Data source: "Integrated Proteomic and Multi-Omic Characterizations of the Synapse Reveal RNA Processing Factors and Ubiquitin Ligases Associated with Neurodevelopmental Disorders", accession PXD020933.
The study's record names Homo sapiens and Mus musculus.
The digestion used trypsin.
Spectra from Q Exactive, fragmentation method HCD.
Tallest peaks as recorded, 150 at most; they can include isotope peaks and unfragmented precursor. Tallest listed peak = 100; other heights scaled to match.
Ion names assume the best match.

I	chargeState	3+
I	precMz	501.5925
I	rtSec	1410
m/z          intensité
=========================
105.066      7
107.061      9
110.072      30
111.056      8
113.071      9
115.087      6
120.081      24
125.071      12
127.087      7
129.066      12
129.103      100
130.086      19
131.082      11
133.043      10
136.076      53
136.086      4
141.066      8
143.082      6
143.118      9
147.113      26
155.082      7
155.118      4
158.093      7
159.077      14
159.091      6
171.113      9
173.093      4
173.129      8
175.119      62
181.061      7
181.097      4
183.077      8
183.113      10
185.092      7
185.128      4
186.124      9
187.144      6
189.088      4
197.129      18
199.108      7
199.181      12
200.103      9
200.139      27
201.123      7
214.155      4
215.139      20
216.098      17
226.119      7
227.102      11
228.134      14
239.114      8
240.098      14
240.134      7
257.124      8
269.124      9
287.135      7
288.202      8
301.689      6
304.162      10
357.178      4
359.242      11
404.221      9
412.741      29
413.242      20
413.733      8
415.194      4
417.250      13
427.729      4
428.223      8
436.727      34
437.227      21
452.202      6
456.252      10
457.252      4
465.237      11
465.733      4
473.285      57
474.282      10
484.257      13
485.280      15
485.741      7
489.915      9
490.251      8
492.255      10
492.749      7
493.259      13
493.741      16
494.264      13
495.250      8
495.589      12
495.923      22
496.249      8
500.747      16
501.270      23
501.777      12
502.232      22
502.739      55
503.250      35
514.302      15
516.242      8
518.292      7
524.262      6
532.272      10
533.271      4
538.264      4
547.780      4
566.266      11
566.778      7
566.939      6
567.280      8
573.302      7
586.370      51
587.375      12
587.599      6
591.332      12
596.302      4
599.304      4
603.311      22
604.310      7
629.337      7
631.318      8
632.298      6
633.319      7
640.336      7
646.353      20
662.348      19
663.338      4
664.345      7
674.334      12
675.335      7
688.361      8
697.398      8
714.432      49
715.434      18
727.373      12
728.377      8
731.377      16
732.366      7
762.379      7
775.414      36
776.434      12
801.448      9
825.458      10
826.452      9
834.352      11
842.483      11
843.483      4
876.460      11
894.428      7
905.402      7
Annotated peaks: y1 +R 175.119; y2 +E 304.162; y3 +I 417.250; y4 +D 532.272; y5 +A 603.311; y6 +Q 731.377; y7 +Y 894.428; y8++ +H 516.242; y9++ +T 566.778; y1-NH3 158.093; y2-NH3 287.135; y6-H2O++ 357.178; b5-H2O 591.332; a2 215.139; p-H2O+++ 495.589; p-NH3+++ 495.923; imm. H 110.072; imm. Y 136.076; y4 M+1 533.271; y9++ M+1 567.280; y5 M+1 604.310
Peptide candidates:
#1 ELKTHYQADIER 99%
Modifications: none; Theoretical neutral mass: 1501.7525 Da; Mass error: +2.1 ppm; Explained intensity: 18%; Cleavages seen: 9 of 11